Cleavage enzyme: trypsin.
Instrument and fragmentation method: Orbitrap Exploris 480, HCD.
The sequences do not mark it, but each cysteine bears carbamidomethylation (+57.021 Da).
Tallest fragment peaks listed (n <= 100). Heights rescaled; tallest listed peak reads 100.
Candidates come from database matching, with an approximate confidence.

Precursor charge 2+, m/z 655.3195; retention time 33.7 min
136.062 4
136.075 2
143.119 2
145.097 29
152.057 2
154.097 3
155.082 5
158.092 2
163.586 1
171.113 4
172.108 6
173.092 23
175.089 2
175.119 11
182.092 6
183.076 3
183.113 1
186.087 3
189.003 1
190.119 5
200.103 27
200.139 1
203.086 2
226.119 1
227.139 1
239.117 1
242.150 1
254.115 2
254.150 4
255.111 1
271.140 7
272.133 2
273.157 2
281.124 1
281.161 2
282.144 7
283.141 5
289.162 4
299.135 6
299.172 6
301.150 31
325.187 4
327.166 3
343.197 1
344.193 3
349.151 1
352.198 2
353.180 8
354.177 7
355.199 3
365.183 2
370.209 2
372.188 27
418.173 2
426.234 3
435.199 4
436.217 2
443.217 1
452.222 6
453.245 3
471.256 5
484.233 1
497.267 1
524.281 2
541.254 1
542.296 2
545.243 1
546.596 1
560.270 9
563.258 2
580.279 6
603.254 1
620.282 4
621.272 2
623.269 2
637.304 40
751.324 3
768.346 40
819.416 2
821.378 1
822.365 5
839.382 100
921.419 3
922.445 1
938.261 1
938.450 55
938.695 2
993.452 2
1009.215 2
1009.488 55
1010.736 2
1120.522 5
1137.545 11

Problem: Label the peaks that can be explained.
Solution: 175.119 (y1 +R) | 289.162 (y2 +N) | 452.222 (y3 +Y) | 580.279 (y4 +Q) | 637.304 (y5 +G) | 768.346 (y6 +M) | 839.382 (y7 +A) | 938.450 (y8 +V) | 1009.488 (y9 +A) | 1137.545 (y10 +Q) | 173.092 (b2 +TA) | 301.150 (b3 +Q) | 372.188 (b4 +A) | 471.256 (b5 +V) | 542.296 (b6 +A) | 158.092 (y1-NH3) | 272.133 (y2-NH3) | 435.199 (y3-NH3) | 563.258 (y4-NH3) | 620.282 (y5-NH3) | 751.324 (y6-NH3) | 921.419 (y8-NH3) | 1120.522 (y10-NH3) | 155.082 (b2-H2O) | 283.141 (b3-H2O) | 354.177 (b4-H2O) | 453.245 (b5-H2O) | 524.281 (b6-H2O) | 145.097 (a2) | 273.157 (a3) | 344.193 (a4) | 143.119 (int(AV-CO)) | 171.113 (int(AV)) | 172.108 (int(AQ-CO)) | 175.089 (int(AM-CO)) | 186.087 (int(GQ)) | 200.103 (int(AQ)) | 203.086 (int(AM)) | 242.150 (int(AVA)) | 271.140 (int(AQA)) | 299.172 (int(QAV)) | 349.151 (int(GQY)) | 370.209 (int(AQAV)) | 136.075 (immonium Y)

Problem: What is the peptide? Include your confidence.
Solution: TAQAVAMGQYNR
Certainty: near certain

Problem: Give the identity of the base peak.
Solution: The peak at m/z 839.382 is the ion y7, which here means the last 7 residues (AMGQYNR), charge 1+.

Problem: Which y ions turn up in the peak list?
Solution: y1, y2, y3, y4, y5, y6, y7, y8, y9 and y10.

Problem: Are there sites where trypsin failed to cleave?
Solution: No, none.

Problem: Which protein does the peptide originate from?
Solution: Luciferase-like monooxygenase (Rmet_2888, Q1LJB5), residues 122 to 133.